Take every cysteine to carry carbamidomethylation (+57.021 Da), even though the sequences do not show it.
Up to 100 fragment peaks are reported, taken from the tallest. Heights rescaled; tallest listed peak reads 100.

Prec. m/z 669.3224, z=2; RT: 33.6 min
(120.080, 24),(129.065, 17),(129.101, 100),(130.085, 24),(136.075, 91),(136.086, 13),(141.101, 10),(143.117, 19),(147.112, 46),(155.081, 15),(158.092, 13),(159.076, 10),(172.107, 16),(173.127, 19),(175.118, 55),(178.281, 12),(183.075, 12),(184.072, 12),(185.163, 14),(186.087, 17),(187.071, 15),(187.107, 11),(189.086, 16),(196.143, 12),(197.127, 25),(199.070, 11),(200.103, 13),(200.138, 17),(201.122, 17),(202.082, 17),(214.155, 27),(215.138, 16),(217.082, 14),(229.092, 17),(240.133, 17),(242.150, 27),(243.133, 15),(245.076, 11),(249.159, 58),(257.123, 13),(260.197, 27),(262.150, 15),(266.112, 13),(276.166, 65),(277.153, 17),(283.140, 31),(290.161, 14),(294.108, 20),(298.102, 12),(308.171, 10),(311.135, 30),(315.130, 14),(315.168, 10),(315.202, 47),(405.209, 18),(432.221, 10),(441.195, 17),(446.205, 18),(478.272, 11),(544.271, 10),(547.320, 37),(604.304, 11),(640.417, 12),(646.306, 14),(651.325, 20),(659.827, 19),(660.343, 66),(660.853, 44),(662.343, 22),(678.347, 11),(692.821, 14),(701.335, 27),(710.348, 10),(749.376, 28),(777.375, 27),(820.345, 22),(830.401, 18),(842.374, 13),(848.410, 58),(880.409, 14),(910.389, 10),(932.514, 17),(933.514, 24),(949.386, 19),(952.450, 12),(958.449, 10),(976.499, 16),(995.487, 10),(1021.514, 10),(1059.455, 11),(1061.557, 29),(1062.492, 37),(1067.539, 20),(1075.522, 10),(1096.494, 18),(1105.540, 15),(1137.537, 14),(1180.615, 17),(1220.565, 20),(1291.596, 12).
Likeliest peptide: QIDTMAAEYPAK
Reliability: confident, 99%
Mods: none; Precursor mass error: -2.3 ppm; Explained intensity: 27%; Bond coverage: 7 of 11; Observed mass: 1336.630 Da
Interpreted peaks:
- 147.112: y(1)
- 315.202: y(3)
- 478.272: y(4)
- 678.347: y(6)
- 749.376: y(7)
- 880.409: y(8)
- 1096.494: y(10)
- 242.150: b(2)
- 129.101: y(1)-H2O
- 130.085: y(1)-NH3
- 200.138: y(2)-H2O
- 201.122: y(2)-NH3
- 660.343: y(6)-H2O
- 441.195: b(4)-NH3
- 842.374: b(8)-H2O
- 214.155: a(2)
- 136.075: Imm-Y

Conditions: Sample details: organism: Dichocoenia stokesii; material: coral nubbin (tissue with skeleton). The peptides result from digestion with trypsin. MS instrument: Orbitrap Fusion Lumos.